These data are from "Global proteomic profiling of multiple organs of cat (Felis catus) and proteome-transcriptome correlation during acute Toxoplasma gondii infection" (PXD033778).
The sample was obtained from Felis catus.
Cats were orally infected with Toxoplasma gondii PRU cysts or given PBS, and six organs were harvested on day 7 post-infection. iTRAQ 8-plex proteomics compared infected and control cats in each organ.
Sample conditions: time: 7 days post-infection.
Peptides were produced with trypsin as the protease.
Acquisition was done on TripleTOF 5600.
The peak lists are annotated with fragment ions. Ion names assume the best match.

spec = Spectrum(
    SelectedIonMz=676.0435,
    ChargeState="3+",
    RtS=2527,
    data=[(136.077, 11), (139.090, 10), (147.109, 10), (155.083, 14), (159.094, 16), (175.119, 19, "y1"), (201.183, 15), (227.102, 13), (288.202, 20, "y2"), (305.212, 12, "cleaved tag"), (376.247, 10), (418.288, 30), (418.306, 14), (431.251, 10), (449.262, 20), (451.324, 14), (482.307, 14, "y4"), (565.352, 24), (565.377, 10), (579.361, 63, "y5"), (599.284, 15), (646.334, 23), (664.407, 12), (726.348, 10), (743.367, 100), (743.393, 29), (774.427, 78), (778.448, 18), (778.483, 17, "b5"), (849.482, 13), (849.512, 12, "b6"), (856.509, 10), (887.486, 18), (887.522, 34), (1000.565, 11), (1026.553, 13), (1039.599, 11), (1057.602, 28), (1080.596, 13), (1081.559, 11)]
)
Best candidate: (itraq8)-LFVGGAPPEFQPPPLR (0.90)
Modified residues: an iTRAQ 8-plex tag on the N-terminus; Formula: C90[13C]7H148N23[15N]O23; Calculated monoisotopic mass: 2025.1354 Da; Explained intensity: 19%; Backbone bonds with an ion: 6 of 15; Taxon: Felis catus; Measured neutral mass: 2025.109 Da; Residues whose order the peaks leave open: L1-G5, P7-Q11